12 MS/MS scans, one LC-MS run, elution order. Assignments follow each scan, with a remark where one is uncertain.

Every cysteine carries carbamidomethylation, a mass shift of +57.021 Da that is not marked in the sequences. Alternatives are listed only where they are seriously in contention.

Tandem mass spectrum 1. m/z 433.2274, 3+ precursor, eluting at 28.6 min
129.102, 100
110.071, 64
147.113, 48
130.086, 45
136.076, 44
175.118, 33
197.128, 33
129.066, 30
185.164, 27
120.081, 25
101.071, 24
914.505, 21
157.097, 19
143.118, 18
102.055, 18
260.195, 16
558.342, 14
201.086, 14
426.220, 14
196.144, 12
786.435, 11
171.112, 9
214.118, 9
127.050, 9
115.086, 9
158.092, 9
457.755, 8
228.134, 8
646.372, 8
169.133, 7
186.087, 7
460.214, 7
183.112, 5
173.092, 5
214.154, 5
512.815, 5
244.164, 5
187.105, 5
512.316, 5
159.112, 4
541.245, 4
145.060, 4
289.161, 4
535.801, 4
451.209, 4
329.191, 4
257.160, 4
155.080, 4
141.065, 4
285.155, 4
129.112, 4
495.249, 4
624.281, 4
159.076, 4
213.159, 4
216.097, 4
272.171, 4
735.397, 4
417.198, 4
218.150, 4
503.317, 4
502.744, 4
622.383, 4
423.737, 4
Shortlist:
1. LVQGLVM(+15.99)DHGGR (confidence 0.65)
Observed mass: 1296.660 Da
Peak labels: 101.071 (imm Q), 110.071 (imm H), 129.112 (imm R), 158.092 (y1-NH3), 175.118 (y1), 185.164 (a2), 213.159 (b2), 289.161 (y3), 426.220 (y4), 541.245 (y5), 624.281 (y6-CH4SO)

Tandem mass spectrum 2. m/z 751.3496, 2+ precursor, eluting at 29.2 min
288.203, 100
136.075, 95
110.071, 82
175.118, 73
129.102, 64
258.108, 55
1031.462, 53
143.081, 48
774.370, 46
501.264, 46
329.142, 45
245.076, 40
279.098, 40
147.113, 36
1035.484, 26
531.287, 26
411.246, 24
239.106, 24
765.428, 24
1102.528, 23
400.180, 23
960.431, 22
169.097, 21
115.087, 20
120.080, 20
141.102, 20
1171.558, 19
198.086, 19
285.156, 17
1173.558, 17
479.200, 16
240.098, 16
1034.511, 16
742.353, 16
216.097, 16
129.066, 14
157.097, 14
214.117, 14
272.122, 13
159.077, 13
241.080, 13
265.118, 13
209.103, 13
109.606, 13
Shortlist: unassigned
Observed mass: 1500.685 Da

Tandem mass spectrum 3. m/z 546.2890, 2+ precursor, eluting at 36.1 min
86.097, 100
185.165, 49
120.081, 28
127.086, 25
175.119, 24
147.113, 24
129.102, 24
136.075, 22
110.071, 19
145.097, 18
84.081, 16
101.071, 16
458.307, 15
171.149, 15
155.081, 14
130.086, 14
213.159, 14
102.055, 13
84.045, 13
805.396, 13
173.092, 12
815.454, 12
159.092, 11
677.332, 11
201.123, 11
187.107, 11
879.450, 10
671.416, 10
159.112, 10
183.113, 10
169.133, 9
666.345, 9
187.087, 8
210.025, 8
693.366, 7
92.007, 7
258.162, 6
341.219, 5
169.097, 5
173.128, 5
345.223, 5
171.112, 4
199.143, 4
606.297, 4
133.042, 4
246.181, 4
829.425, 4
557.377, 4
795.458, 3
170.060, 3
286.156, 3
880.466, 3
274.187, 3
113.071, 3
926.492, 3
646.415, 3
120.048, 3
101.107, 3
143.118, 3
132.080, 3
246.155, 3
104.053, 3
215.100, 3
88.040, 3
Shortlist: unidentified
Observed mass: 1090.563 Da

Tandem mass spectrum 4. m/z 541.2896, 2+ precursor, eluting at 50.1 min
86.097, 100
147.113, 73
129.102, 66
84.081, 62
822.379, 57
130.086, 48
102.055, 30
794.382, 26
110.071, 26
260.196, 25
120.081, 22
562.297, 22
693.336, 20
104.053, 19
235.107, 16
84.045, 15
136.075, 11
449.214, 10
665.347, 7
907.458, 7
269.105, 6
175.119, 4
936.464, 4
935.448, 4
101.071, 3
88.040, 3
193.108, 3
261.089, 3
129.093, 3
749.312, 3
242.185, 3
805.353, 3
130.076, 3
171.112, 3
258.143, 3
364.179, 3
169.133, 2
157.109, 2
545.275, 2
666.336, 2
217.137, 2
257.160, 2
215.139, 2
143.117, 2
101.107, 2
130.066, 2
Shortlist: unassigned
Observed mass: 1080.565 Da

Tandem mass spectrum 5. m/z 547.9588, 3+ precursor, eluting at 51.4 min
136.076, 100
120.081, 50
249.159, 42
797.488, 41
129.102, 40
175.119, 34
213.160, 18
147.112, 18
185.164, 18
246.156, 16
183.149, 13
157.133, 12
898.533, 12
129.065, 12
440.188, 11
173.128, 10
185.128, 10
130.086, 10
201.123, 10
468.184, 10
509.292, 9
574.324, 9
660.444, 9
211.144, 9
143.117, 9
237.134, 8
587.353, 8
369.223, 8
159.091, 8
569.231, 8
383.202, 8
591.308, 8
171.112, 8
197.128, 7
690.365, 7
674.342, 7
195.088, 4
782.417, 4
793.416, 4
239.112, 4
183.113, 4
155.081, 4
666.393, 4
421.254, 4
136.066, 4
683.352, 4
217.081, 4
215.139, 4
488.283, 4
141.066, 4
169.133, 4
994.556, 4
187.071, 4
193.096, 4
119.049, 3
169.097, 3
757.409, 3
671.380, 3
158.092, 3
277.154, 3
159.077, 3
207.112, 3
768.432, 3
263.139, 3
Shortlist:
1. YLSDAGHTPIVIEAR (confidence 0.85)
Observed mass: 1640.855 Da
Peak labels: 136.076 (imm Y), 158.092 (y1-NH3), 175.119 (y1), 246.156 (y2), 249.159 (a2), 277.154 (b2), 488.283 (y4), 509.292 (y9-H2O^2), 587.353 (y5), 683.352 (y13^2), 797.488 (y7), 898.533 (y8)

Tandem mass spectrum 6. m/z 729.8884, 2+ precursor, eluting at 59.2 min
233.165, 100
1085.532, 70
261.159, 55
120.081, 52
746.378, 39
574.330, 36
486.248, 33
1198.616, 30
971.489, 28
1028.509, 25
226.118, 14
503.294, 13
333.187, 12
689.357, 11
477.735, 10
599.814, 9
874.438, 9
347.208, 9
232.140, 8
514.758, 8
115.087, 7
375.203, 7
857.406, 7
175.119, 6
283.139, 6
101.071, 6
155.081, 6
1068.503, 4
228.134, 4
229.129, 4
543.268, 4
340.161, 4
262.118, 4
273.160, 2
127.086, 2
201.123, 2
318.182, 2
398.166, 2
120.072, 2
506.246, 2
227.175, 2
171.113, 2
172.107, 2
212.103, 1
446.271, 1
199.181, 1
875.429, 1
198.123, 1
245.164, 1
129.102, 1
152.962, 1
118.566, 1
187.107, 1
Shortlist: no confident match
Observed mass: 1457.762 Da

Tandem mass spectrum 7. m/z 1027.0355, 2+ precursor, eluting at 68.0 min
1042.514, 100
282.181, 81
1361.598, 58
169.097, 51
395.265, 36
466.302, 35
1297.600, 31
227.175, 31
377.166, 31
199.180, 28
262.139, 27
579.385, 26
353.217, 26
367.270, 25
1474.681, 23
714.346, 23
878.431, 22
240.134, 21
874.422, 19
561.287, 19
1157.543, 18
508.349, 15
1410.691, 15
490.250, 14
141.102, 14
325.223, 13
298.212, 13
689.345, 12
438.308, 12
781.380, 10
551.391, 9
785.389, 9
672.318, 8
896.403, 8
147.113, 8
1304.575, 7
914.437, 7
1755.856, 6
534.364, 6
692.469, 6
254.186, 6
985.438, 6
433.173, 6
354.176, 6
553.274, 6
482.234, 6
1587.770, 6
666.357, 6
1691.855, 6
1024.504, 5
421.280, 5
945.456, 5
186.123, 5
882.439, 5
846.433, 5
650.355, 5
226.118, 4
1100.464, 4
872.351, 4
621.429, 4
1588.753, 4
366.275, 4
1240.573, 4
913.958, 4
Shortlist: no reliable match
Observed mass: 2052.056 Da

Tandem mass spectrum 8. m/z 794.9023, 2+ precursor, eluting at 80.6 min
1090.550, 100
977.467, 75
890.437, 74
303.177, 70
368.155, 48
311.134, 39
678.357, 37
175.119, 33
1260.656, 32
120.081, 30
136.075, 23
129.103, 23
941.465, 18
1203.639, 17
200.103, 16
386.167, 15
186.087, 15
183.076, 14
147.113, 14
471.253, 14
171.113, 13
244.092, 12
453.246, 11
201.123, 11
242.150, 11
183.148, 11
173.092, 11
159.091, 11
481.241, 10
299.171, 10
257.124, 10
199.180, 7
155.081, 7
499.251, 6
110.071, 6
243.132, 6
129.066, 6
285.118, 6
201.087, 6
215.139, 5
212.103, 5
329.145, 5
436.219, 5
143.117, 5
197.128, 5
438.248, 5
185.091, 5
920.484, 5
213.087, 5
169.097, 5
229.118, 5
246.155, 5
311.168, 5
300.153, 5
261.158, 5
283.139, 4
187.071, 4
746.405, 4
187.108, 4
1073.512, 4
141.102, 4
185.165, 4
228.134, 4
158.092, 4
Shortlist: not identified
Observed mass: 1587.790 Da

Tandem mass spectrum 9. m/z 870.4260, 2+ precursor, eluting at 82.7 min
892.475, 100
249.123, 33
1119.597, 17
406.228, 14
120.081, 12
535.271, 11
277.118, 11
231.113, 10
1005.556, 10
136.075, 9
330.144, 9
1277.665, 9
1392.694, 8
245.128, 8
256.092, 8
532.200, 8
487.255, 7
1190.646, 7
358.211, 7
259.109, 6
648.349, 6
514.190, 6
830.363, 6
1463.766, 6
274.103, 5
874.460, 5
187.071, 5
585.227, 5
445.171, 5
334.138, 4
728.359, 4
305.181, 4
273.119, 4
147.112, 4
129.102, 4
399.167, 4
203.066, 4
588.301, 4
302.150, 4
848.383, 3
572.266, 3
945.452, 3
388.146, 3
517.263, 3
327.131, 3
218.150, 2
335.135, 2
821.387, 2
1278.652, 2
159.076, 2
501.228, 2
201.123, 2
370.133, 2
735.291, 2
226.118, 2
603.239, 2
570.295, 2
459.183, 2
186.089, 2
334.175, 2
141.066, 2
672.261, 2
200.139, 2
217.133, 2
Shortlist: not identified
Observed mass: 1738.837 Da

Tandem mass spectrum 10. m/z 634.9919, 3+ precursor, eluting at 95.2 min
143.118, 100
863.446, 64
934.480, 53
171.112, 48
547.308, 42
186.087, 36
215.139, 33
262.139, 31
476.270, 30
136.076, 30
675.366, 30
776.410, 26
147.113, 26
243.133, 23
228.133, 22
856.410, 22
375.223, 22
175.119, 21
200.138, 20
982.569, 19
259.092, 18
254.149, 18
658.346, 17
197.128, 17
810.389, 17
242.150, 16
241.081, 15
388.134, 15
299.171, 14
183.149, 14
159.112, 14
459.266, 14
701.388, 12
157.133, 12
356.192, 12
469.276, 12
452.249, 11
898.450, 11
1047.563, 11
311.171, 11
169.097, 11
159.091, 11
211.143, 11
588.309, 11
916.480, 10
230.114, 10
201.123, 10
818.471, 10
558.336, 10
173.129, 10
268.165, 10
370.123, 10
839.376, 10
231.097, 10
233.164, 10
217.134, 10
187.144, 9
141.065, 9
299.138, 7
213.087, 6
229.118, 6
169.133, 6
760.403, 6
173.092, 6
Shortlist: no peptide assigned
Observed mass: 1901.954 Da

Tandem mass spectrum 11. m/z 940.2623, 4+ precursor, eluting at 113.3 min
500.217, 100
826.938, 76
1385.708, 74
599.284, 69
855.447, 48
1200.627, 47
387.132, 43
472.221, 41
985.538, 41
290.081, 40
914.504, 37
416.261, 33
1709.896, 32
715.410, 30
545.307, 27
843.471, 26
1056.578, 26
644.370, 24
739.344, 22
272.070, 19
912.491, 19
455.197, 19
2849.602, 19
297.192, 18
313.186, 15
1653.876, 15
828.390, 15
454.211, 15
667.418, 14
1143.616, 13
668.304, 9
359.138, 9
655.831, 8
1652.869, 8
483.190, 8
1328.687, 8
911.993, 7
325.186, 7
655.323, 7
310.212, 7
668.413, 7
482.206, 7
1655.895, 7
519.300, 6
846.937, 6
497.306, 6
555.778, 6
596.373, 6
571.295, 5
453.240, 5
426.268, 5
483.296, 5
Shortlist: no reliable match
Observed mass: 3757.020 Da

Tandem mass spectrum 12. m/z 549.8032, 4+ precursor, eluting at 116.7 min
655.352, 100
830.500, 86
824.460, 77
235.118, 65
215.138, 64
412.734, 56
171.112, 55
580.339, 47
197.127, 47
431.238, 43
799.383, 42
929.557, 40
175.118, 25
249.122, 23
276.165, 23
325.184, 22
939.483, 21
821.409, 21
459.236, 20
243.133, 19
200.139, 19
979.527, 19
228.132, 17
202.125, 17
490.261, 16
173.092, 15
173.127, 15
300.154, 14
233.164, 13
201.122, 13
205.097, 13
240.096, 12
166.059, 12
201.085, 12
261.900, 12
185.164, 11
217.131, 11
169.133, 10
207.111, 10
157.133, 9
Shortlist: unassigned
Observed mass: 2195.184 Da

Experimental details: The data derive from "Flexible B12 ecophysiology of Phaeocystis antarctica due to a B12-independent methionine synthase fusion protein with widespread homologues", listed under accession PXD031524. The biological material was derived from Phaeocystis antarctica. The protease here was trypsin. Instrument: Q Exactive.